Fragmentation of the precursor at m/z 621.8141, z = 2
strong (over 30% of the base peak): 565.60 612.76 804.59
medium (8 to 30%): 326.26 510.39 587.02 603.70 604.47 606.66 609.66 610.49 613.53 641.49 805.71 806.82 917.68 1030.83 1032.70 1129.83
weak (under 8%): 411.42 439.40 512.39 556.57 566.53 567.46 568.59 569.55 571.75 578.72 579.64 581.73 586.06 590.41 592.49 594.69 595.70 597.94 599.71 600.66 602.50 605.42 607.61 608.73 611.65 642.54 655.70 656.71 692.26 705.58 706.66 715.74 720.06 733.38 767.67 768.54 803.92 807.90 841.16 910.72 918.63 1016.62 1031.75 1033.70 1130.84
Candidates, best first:
1. IPDIYMYATR (99%)
Modified residues: none
Bond coverage: 6 of 9
Measured neutral mass: 1241.614 Da
Order taken from the database: Y7-R10
Interpreted peaks: 510.39 y(4); 641.49 y(5); 804.59 y(6); 917.68 y(7); 1032.70 y(8); 1129.83 y(9); 565.60 y(9)^2; 326.26 b(3); 439.40 b(4); 602.50 b(5); 733.38 b(6); 411.42 a(4); 612.76 parent-H2O^2; 642.54 y(5) M+1; 805.71 y(6) M+1; 918.63 y(7) M+1; 1033.70 y(8) M+1; 1130.84 y(9) M+1

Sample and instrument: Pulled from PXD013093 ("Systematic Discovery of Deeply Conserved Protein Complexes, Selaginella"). Organism: Selaginella moellendorffii. Sample details: run type: fraction series; material: green tissue; extract: native protein extract, size exclusion chromatography; fraction: SEC fraction 26. Protease used: trypsin. Analysis was carried out on Orbitrap Fusion Lumos. Low-resolution MS/MS; allow 0.5 m/z on fragment masses.